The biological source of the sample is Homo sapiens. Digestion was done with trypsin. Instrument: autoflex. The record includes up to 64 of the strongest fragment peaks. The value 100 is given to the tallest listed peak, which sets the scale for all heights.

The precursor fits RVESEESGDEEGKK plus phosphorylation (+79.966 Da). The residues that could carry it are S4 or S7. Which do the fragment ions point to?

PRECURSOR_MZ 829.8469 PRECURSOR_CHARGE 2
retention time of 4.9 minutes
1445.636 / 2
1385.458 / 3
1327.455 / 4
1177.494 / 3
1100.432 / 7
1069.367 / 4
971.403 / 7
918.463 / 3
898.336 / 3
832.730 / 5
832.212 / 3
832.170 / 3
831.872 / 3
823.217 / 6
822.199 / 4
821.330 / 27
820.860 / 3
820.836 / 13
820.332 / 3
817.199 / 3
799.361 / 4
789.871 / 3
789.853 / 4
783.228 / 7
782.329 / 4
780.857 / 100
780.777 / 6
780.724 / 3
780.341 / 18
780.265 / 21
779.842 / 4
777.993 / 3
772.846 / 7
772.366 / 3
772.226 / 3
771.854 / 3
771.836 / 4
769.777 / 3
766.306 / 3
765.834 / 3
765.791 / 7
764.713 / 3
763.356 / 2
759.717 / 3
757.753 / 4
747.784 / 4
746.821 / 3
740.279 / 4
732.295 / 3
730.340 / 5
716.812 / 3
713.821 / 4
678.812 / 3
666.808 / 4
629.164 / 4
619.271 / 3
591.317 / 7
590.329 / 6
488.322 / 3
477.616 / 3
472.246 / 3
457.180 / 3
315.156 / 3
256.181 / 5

The site of modification is S7; the peptide is RVESEES(ph)GDEEGKK. On the basis of b4 at 472.246 and b6 at 730.340, the site that fits is S7, not S4.

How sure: firm
Marked peaks: 256.181 b2 | 472.246 b4 | 730.340 b6 | 747.784 b13-H2O(2+) | 780.857 prec-H3PO4(2+) | 799.361 b7-H3PO4 | 820.836 prec-H2O(2+) | 821.330 prec-NH3(2+) | 971.403 b9-H3PO4 | 1069.367 b9 | 1100.432 b10-H3PO4 | 1327.455 b11